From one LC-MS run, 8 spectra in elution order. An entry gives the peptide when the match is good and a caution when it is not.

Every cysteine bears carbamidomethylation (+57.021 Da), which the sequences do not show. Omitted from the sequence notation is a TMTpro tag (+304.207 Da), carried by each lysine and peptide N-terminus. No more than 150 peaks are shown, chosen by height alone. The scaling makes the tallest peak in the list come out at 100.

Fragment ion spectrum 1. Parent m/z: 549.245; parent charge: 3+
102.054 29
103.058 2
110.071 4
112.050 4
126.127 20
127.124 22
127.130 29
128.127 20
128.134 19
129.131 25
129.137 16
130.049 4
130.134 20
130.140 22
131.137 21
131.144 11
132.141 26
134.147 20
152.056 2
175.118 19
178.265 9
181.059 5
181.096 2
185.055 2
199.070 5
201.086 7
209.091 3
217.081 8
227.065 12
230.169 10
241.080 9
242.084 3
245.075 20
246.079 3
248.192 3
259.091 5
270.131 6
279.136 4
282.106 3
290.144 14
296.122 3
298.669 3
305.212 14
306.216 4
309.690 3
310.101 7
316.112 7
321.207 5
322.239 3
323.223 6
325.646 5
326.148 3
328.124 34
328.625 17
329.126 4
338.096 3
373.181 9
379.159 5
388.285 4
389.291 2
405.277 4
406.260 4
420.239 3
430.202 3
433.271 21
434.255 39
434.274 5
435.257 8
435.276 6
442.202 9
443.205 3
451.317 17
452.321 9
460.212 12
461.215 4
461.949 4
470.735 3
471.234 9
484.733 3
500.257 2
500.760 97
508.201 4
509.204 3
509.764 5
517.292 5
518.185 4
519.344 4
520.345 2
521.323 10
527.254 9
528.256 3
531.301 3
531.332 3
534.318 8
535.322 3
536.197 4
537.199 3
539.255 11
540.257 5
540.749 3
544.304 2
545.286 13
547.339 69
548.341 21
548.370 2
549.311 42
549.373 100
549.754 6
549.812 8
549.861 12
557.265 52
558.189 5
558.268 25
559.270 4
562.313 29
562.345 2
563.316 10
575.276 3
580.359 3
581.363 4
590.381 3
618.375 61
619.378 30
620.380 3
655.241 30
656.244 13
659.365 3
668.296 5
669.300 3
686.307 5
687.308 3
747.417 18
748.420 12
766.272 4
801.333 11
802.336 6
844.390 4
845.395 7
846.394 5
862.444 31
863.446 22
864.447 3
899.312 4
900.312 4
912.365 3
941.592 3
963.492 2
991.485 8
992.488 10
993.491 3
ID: ELAEDEPST(ph)DR, probability 0.80; alternatively ELAEDEPS(ph)TDR, probability 0.15
Fragment matches for the leading candidate: immonium E at 102.054, immonium E M+1 at 103.058, reporter at 126.127, reporter at 127.124, reporter at 127.130, reporter at 128.127, reporter at 128.134, reporter at 129.131, reporter at 129.137, reporter at 130.134, reporter at 130.140, reporter at 131.137, reporter at 131.144, reporter at 132.141, reporter at 134.147, y1 at 175.118, internal AE at 201.086, internal ED-CO at 217.081, internal ED-H2O at 227.065, internal ED at 245.075, internal ED M+1 at 246.079, y5-H3PO4 2+ at 279.136, y2 at 290.144, tag ion at 305.212, tag ion M+1 at 306.216, internal AED at 316.112, y5 2+ at 328.124, y5 2+ M+1 at 328.625, y5 2+ M+2 at 329.126, y3-H3PO4 at 373.181, a1 at 406.260, b1 at 434.255, b1 M+1 at 435.257, y4-H3PO4 at 460.212, y4-H3PO4 M+1 at 461.215, a2 at 519.344, a2 M+1 at 520.345, b2 at 547.339, b2 M+1 at 548.341, y5-H3PO4 at 557.265, y4 at 558.189, y5-H3PO4 M+1 at 558.268, y5-H3PO4 M+2 at 559.270, a3 at 590.381, b3 at 618.375, b3 M+1 at 619.378, b3 M+2 at 620.380, y5 at 655.241, y5 M+1 at 656.244, y6-H3PO4 at 686.307, y6-H3PO4 M+1 at 687.308, b4 at 747.417, b4 M+1 at 748.420, y6-H2O at 766.272, y7-H3PO4 at 801.333, y7-H3PO4 M+1 at 802.336, b5 at 862.444, b5 M+1 at 863.446, b5 M+2 at 864.447, y7 at 899.312, y7 M+1 at 900.312, a6 at 963.492, b6 at 991.485

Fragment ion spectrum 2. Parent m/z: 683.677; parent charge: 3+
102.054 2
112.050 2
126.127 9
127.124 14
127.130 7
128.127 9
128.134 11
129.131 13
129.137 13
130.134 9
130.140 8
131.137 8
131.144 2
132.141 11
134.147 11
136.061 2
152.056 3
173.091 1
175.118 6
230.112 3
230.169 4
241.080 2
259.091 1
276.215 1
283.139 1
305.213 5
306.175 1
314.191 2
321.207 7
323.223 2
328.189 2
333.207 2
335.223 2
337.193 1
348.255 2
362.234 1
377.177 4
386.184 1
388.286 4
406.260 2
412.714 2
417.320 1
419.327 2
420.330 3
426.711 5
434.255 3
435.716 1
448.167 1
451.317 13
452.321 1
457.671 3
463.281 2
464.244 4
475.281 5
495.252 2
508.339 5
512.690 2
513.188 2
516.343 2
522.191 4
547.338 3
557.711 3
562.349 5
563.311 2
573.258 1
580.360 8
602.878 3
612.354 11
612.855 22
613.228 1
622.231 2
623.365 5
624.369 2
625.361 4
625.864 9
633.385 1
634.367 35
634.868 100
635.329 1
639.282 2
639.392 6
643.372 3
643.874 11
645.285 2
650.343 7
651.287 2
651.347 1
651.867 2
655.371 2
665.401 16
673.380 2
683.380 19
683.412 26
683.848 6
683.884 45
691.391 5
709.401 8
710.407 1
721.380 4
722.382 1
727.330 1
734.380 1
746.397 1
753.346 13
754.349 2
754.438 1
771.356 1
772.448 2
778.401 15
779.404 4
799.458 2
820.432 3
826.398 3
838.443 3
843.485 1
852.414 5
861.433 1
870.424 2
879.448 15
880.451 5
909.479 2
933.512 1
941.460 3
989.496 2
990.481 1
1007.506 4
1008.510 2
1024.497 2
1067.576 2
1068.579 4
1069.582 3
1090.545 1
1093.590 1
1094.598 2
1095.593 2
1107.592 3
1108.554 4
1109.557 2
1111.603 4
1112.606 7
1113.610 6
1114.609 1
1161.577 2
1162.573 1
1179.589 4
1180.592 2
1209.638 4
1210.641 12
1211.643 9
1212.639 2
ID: TS(ph)PTVATQTGASVTSTR, probability 0.99
Bond coverage: 13 of 16
Fragment matches: reporter at 126.127, reporter at 127.124, reporter at 127.130, reporter at 128.127, reporter at 128.134, reporter at 129.131, reporter at 129.137, reporter at 130.134, reporter at 130.140, reporter at 131.137, reporter at 131.144, reporter at 132.141, reporter at 134.147, y1 at 175.118, internal TGA at 230.112, tag ion at 305.213, b1 at 406.260, y4 at 464.244, b2-H3PO4 at 475.281, y10-H2O 2+ at 495.252, y5 at 563.311, b2 at 573.258, y6 at 650.343, y6 M+1 at 651.347, b4-H3PO4 at 673.380, y7 at 721.380, y7 M+1 at 722.382, b4-H2O at 753.346, b4-H2O M+1 at 754.349, b4 at 771.356, b5-H3PO4 at 772.448, y8 at 778.401, y8 M+1 at 779.404, b6-H3PO4 at 843.485, b5-H2O at 852.414, y9-H2O at 861.433, b5 at 870.424, y9 at 879.448, y9 M+1 at 880.451, b6 at 941.460, y10-H2O at 989.496, y10-NH3 at 990.481, y10 at 1007.506, y10 M+1 at 1008.510, b7-H2O at 1024.497, y11-H2O at 1090.545, y11 at 1108.554, y11 M+1 at 1109.557, y12-H2O at 1161.577, y12-H2O M+1 at 1162.573, y12 at 1179.589, y12 M+1 at 1180.592

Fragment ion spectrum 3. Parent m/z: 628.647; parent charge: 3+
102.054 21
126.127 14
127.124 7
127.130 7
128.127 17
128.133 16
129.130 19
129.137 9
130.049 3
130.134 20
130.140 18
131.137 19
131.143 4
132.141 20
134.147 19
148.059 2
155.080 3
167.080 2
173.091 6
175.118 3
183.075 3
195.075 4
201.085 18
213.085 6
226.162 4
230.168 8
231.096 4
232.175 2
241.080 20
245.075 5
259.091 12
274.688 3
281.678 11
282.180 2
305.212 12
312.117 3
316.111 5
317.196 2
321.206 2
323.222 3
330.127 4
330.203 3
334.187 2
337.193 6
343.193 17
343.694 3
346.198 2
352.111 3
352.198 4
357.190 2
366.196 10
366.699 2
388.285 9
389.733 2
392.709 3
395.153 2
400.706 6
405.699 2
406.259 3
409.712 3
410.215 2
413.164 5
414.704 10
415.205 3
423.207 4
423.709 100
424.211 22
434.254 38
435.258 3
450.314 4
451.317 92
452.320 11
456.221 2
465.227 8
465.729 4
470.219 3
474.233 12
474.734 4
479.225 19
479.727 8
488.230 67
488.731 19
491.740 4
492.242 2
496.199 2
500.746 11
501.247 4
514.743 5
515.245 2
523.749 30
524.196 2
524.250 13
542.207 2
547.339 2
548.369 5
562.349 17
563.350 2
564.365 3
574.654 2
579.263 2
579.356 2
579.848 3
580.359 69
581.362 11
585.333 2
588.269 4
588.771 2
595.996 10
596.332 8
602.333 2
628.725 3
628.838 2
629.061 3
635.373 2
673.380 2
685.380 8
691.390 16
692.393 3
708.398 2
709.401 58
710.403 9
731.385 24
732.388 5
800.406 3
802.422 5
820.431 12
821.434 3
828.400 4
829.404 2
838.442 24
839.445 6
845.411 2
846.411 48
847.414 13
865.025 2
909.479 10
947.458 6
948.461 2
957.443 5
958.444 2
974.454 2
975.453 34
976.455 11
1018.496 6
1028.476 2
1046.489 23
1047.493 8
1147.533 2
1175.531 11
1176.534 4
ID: EIS(-h2o)DDEAEEEK, probability 0.80; alternatively EISD(-h2o)DEAEEEK, probability 0.10
Fragment matches for the leading candidate: immonium E at 102.054, reporter at 126.127, reporter at 127.124, reporter at 127.130, reporter at 128.127, reporter at 128.133, reporter at 129.130, reporter at 129.137, reporter at 130.134, reporter at 130.140, reporter at 131.137, reporter at 131.143, reporter at 132.141, reporter at 134.147, internal EA-CO at 173.091, internal EA-H2O at 183.075, internal EA at 201.085, y1 2+ at 226.162, internal EE-CO at 231.096, internal EE-H2O at 241.080, internal DE at 245.075, internal EE at 259.091, y2-H2O 2+ at 281.678, y2-H2O 2+ M+1 at 282.180, tag ion at 305.212, internal EAE-H2O at 312.117, internal DEA at 316.111, internal EAE at 330.127, y3-H2O 2+ at 346.198, a1 at 406.259, internal IS(-h2o)DD at 413.164, b1 at 434.254, b1 M+1 at 435.258, y1 at 451.317, y1 M+1 at 452.320, b2 at 547.339, y2-H2O at 562.349, y2-H2O M+1 at 563.350, y2 at 580.359, y2 M+1 at 581.362, y3-H2O at 691.390, y3-H2O M+1 at 692.393, y3 at 709.401, y3 M+1 at 710.403, b4 at 731.385, b4 M+1 at 732.388, y4-H2O at 820.431, y4-H2O M+1 at 821.434, b5-H2O at 828.400, b5-H2O M+1 at 829.404, y4 at 838.442, y4 M+1 at 839.445, b5 at 846.411, b5 M+1 at 847.414, y5 at 909.479, a6 at 947.458, a6 M+1 at 948.461, b6-H2O at 957.443, b6-H2O M+1 at 958.444, b6 at 975.453, b6 M+1 at 976.455, a7 at 1018.496, b7-H2O at 1028.476, b7 at 1046.489, b7 M+1 at 1047.493, a8 at 1147.533, b8 at 1175.531, b8 M+1 at 1176.534

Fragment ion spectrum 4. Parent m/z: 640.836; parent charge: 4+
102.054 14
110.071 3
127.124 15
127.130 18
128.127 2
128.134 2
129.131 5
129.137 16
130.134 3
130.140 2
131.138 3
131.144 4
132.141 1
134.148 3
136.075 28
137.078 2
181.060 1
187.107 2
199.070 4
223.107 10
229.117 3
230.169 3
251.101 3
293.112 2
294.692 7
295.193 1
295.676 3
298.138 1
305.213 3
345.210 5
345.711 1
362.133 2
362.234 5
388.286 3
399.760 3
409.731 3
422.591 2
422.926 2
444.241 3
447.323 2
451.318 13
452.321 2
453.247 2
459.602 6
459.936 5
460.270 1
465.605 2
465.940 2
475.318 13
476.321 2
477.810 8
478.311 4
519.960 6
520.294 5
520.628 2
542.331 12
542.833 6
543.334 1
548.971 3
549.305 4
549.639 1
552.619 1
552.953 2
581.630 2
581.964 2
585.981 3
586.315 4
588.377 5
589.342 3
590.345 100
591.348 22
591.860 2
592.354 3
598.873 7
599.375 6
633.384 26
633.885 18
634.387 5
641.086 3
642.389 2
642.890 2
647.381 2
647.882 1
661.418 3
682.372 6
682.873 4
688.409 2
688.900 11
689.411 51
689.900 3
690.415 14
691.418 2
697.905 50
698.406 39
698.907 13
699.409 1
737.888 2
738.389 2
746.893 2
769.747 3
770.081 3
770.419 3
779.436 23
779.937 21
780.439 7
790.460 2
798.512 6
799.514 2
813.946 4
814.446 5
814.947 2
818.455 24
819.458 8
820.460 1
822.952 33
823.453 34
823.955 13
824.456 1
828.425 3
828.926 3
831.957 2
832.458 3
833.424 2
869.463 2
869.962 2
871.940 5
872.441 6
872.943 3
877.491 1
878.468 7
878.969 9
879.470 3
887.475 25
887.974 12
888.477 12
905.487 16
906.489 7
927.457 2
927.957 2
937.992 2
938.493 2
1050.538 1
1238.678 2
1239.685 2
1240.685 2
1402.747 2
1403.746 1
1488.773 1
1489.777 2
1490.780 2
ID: GLDVESYES(ph)LERPLHK, probability 0.99
Bond coverage: 14 of 15
Fragment matches: immonium E at 102.054, immonium H at 110.071, reporter at 127.124, reporter at 127.130, reporter at 128.127, reporter at 128.134, reporter at 129.131, reporter at 129.137, reporter at 130.134, reporter at 130.140, reporter at 131.138, reporter at 131.144, reporter at 132.141, reporter at 134.148, immonium Y at 136.075, immonium Y M+1 at 137.078, internal SY-CO at 223.107, internal LD at 229.117, internal SY at 251.101, internal YE at 293.112, y2 2+ at 294.692, y2 2+ M+1 at 295.193, tag ion at 305.213, b1 at 362.234, y4 2+ at 399.760, a2 at 447.323, y1 at 451.318, y1 M+1 at 452.321, b2 at 475.318, b2 M+1 at 476.321, y5 2+ at 477.810, y5 2+ M+1 at 478.311, y6 2+ at 542.331, y6 2+ M+1 at 542.833, y6 2+ M+2 at 543.334, y10 3+ at 552.619, y10 3+ M+1 at 552.953, y11 3+ at 581.630, y11 3+ M+1 at 581.964, y2 at 588.377, b3 at 590.345, b3 M+1 at 591.348, b3 M+2 at 592.354, y7 2+ at 598.873, y7 2+ M+1 at 599.375, y8-H3PO4 2+ at 633.384, y8-H3PO4 2+ M+1 at 633.885, y8-H3PO4 2+ M+2 at 634.387, a4 at 661.418, y8 2+ at 682.372, y8 2+ M+1 at 682.873, b4 at 689.411, b4 M+1 at 690.415, b4 M+2 at 691.418, y9-H3PO4 2+ at 697.905, y9-H3PO4 2+ M+1 at 698.406, y9-H3PO4 2+ M+2 at 698.907, y9-H3PO4 2+ M+3 at 699.409, y9-H2O 2+ at 737.888, y9-H2O 2+ M+1 at 738.389, y9 2+ at 746.893, y10-H3PO4 2+ at 779.436, y10-H3PO4 2+ M+1 at 779.937, y10-H3PO4 2+ M+2 at 780.439, a5 at 790.460, y4 at 798.512, y4 M+1 at 799.514, b5 at 818.455, b5 M+1 at 819.458, b5 M+2 at 820.460, y11-H3PO4 2+ at 822.952, y11-H3PO4 2+ M+1 at 823.453, y11-H3PO4 2+ M+2 at 823.955, y11-H3PO4 2+ M+3 at 824.456, y10 2+ at 828.425, y10 2+ M+1 at 828.926, y11 2+ at 871.940, y11 2+ M+1 at 872.441, y11 2+ M+2 at 872.943, a6 at 877.491, b6-H2O at 887.475, b6-H2O M+1 at 888.477, b6 at 905.487, b6 M+1 at 906.489, y12-H2O 2+ at 927.457, y12-H2O 2+ M+1 at 927.957, b14-H3PO4 2+ at 937.992, b14-H3PO4 2+ M+1 at 938.493, b7-H2O at 1050.538

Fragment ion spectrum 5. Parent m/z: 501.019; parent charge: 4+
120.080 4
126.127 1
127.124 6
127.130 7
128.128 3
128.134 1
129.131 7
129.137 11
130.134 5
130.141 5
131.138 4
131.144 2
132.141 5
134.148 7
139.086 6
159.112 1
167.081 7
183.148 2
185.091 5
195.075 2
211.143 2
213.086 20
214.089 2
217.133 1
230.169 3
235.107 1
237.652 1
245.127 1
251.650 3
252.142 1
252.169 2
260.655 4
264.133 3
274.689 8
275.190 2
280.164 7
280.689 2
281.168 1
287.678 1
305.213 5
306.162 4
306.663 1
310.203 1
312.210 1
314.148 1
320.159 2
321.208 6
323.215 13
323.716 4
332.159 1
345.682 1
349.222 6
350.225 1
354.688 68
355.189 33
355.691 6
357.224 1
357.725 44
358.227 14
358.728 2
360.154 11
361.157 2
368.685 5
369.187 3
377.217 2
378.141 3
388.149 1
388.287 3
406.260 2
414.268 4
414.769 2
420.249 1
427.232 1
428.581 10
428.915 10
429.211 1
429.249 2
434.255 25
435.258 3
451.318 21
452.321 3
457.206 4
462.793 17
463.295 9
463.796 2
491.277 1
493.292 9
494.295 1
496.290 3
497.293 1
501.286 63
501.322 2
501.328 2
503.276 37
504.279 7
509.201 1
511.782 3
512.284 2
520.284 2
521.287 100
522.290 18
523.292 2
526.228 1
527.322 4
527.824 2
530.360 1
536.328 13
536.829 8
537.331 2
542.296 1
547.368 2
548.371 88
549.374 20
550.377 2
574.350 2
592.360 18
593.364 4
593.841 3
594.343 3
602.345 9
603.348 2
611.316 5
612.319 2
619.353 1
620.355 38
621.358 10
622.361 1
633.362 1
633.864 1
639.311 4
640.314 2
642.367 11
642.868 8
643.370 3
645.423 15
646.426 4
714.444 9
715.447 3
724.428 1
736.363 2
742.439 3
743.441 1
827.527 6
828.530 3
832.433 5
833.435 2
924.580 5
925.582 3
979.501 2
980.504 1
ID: ESVPDFPLS(ph)PPK, probability 0.99
Bond coverage: 8 of 11
Fragment matches: immonium F at 120.080, reporter at 126.127, reporter at 127.124, reporter at 127.130, reporter at 128.128, reporter at 128.134, reporter at 129.131, reporter at 129.137, reporter at 130.134, reporter at 130.141, reporter at 131.138, reporter at 131.144, reporter at 132.141, reporter at 134.148, internal PL-CO at 183.148, internal PD-CO at 185.091, internal PL at 211.143, internal PD at 213.086, internal PD M+1 at 214.089, internal FP-CO at 217.133, internal FP at 245.127, y2 2+ at 274.689, y2 2+ M+1 at 275.190, tag ion at 305.213, y3 2+ at 323.215, y3 2+ M+1 at 323.716, y4-H3PO4 2+ at 357.725, y4-H3PO4 2+ M+1 at 358.227, y4-H3PO4 2+ M+2 at 358.728, internal PDF at 360.154, internal PDF M+1 at 361.157, internal PLS(ph) at 378.141, a1 at 406.260, y5-H3PO4 2+ at 414.268, y5-H3PO4 2+ M+1 at 414.769, b1 at 434.255, b1 M+1 at 435.258, y1 at 451.318, y1 M+1 at 452.321, internal PDFP at 457.206, y6-H3PO4 2+ at 462.793, y6-H3PO4 2+ M+1 at 463.295, y6-H3PO4 2+ M+2 at 463.796, a2 at 493.292, a2 M+1 at 494.295, b2-H2O at 503.276, b2-H2O M+1 at 504.279, y6 2+ at 511.782, y6 2+ M+1 at 512.284, b2 at 521.287, b2 M+1 at 522.290, b2 M+2 at 523.292, y2-H2O at 530.360, y7-H3PO4 2+ at 536.328, y7-H3PO4 2+ M+1 at 536.829, y7-H3PO4 2+ M+2 at 537.331, y2 at 548.371, y2 M+1 at 549.374, y2 M+2 at 550.377, a3 at 592.360, a3 M+1 at 593.364, y8-H3PO4 2+ at 593.841, y8-H3PO4 2+ M+1 at 594.343, b3-H2O at 602.345, b3-H2O M+1 at 603.348, b3 at 620.355, b3 M+1 at 621.358, b3 M+2 at 622.361, y9-H3PO4 2+ at 642.367, y9-H3PO4 2+ M+1 at 642.868, y9-H3PO4 2+ M+2 at 643.370, y3 at 645.423, y3 M+1 at 646.426, y4-H3PO4 at 714.444, y4-H3PO4 M+1 at 715.447, y5-H3PO4 at 827.527, y5-H3PO4 M+1 at 828.530, b5 at 832.433, b5 M+1 at 833.435, y6-H3PO4 at 924.580, y6-H3PO4 M+1 at 925.582, b6 at 979.501, b6 M+1 at 980.504

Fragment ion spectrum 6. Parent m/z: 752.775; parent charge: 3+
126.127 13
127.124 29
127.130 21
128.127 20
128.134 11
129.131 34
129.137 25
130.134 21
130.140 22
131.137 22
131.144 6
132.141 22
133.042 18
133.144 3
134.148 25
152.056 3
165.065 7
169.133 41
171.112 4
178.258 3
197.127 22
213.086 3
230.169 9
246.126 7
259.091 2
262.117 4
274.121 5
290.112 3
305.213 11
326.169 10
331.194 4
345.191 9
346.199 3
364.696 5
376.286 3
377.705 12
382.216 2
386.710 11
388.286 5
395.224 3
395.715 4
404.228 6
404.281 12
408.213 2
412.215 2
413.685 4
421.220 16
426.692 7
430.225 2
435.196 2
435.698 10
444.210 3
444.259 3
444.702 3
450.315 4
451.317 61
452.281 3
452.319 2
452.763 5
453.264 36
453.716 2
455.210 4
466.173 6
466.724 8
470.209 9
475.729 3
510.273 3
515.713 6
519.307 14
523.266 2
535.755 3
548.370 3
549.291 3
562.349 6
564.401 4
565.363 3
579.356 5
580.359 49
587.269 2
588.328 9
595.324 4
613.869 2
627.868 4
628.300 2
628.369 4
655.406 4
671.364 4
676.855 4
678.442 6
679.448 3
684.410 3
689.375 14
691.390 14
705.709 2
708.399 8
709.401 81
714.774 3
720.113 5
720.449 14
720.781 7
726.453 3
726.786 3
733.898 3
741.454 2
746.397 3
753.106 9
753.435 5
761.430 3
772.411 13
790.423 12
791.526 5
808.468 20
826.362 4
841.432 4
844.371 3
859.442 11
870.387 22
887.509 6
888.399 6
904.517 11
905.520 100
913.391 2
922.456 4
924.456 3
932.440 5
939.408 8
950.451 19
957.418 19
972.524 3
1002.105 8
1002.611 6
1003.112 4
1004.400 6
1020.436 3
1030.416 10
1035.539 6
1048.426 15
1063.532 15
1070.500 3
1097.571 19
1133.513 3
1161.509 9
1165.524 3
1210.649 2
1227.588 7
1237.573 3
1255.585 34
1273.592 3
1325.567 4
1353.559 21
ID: KS(ph)DGIYIINLK, probability 0.60; alternatively another sequence or form, probability 0.40
Fragment matches: reporter at 126.127, reporter at 127.124, reporter at 127.130, reporter at 128.127, reporter at 128.134, reporter at 129.131, reporter at 129.137, reporter at 130.134, reporter at 130.140, reporter at 131.137, reporter at 131.144, reporter at 132.141, reporter at 133.144, reporter at 134.148, tag ion at 305.213, y1 at 451.317, y1 M+1 at 452.319, b2 2+ at 452.763, b3 2+ at 510.273, y2 at 564.401, b5 2+ at 595.324, b6-H3PO4 2+ at 627.868, b6-H3PO4 2+ M+1 at 628.369, b6 2+ at 676.855, y3 at 678.442, y3 M+1 at 679.448, b7-H3PO4 2+ at 684.410, p-H3PO4 3+ at 720.113, y4 at 791.526, b2 at 904.517

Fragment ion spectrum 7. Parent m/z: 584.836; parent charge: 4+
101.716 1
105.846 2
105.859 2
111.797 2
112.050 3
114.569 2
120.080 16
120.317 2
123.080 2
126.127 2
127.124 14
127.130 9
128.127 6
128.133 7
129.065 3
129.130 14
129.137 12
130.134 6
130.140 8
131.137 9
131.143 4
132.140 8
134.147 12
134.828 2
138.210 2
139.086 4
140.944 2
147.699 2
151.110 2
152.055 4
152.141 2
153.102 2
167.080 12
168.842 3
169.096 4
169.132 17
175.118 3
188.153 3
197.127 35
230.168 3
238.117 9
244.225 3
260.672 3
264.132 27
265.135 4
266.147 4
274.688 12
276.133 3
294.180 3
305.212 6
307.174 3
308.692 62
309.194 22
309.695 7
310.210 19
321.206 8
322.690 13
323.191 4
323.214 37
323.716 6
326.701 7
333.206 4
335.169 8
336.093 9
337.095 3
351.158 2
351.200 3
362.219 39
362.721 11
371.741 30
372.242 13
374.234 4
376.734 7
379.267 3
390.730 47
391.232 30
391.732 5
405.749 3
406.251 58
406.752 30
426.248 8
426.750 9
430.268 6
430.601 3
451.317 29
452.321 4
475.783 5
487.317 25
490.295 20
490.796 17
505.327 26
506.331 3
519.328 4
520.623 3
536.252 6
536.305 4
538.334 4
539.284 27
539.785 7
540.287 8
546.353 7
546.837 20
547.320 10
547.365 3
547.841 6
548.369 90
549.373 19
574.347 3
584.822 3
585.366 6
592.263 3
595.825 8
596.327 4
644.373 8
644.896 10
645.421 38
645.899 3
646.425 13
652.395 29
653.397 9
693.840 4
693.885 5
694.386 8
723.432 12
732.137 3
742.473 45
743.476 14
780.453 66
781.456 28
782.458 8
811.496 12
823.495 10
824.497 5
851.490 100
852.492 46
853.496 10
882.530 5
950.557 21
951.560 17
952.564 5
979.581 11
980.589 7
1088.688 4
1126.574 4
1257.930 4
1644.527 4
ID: TVFAGAVPVLPAS(ph)PPPK, probability 0.98
Bond coverage: 12 of 16
Fragment matches: immonium F at 120.080, reporter at 126.127, reporter at 127.124, reporter at 127.130, reporter at 128.127, reporter at 128.133, internal AG at 129.065, reporter at 129.130, reporter at 129.137, reporter at 130.134, reporter at 130.140, reporter at 131.137, reporter at 131.143, reporter at 132.140, reporter at 134.147, internal PA at 169.096, internal VP-CO at 169.132, internal VP at 197.127, y2 2+ at 274.688, internal FAG at 276.133, tag ion at 305.212, internal PVL at 310.210, y3 2+ at 323.214, y3 2+ M+1 at 323.716, internal PAS(ph) at 336.093, internal PAS(ph) M+1 at 337.095, y4 2+ at 371.741, y4 2+ M+1 at 372.242, y5-H3PO4 2+ at 406.251, y5-H3PO4 2+ M+1 at 406.752, y1 at 451.317, y1 M+1 at 452.321, b2-H2O at 487.317, y7-H3PO4 2+ at 490.295, y7-H3PO4 2+ M+1 at 490.796, b2 at 505.327, b2 M+1 at 506.331, y7 2+ at 539.284, y7 2+ M+1 at 539.785, y7 2+ M+2 at 540.287, y8-H3PO4 2+ at 546.837, y2 at 548.369, y2 M+1 at 549.373, y8 2+ at 595.825, y8 2+ M+1 at 596.327, y10-H3PO4 2+ at 644.896, y3 at 645.421, y3 M+1 at 646.425, b3 at 652.395, b3 M+1 at 653.397, y10 2+ at 693.885, y10 2+ M+1 at 694.386, b4 at 723.432, y4 at 742.473, y4 M+1 at 743.476, b5 at 780.453, b5 M+1 at 781.456, b5 M+2 at 782.458, y5-H3PO4 at 811.496, a6 at 823.495, a6 M+1 at 824.497, b6 at 851.490, b6 M+1 at 852.492, b6 M+2 at 853.496, y6-H3PO4 at 882.530, b7 at 950.557, b7 M+1 at 951.560, b7 M+2 at 952.564, y7-H3PO4 at 979.581, y7-H3PO4 M+1 at 980.589

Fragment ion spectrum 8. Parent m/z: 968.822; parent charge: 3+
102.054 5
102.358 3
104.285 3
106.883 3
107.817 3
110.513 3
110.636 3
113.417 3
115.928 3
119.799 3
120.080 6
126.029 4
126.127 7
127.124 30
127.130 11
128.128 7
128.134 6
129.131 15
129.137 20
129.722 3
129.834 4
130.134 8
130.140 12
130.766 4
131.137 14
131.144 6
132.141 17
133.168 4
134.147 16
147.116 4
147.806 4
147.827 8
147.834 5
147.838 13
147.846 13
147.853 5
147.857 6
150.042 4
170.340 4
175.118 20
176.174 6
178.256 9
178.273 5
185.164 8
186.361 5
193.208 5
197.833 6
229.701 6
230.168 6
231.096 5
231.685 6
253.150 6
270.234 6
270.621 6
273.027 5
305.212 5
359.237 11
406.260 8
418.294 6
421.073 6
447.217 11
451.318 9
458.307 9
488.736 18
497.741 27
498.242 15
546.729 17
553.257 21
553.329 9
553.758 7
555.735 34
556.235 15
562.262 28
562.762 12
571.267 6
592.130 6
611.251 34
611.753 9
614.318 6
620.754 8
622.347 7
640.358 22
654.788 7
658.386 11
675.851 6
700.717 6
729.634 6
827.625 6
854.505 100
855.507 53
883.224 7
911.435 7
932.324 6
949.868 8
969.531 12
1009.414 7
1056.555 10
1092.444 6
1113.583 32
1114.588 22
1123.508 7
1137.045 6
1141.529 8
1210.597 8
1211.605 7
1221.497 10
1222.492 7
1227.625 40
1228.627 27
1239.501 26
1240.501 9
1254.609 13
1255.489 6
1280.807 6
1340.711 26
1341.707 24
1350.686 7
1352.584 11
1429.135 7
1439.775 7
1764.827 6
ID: TFSS(ph)SDTELLVLNGSDPVAEVAIR, probability 0.60; alternatively TFSSS(ph)DTELLVLNGSDPVAEVAIR, probability 0.35
Fragment matches for the leading candidate: immonium E at 102.054, immonium F at 120.080, reporter at 126.127, reporter at 127.124, reporter at 127.130, reporter at 128.128, reporter at 128.134, reporter at 129.131, reporter at 129.137, reporter at 130.134, reporter at 130.140, reporter at 131.137, reporter at 131.144, reporter at 132.141, reporter at 134.147, y1 at 175.118, internal TE at 231.096, tag ion at 305.212, y3 at 359.237, b1 at 406.260, y4 at 458.307, b2 at 553.329, y12 2+ at 614.318, b3-H2O at 622.347, b3 at 640.358, y6 at 658.386, y8 at 854.505, y8 M+1 at 855.507, b6-H3PO4 at 911.435, b6 at 1009.414, y10 at 1056.555, b7-H2O at 1092.444, y11 at 1113.583, y11 M+1 at 1114.588, b8-H3PO4 at 1141.529, y12-NH3 at 1210.597, y12-NH3 M+1 at 1211.605, b8-H2O at 1221.497, b8-H2O M+1 at 1222.492, y12 at 1227.625, y12 M+1 at 1228.627, b8 at 1239.501, b8 M+1 at 1240.501, b9-H3PO4 at 1254.609, y13 at 1340.711, y13 M+1 at 1341.707, b9 at 1352.584, y14 at 1439.775

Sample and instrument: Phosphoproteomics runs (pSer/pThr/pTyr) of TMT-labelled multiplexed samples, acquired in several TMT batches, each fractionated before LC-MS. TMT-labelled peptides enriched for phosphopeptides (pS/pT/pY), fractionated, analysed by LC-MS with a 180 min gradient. Experimental condition: fraction: 1. Peptides were produced with trypsin as the protease. Tandem mass spectra were obtained by HCD.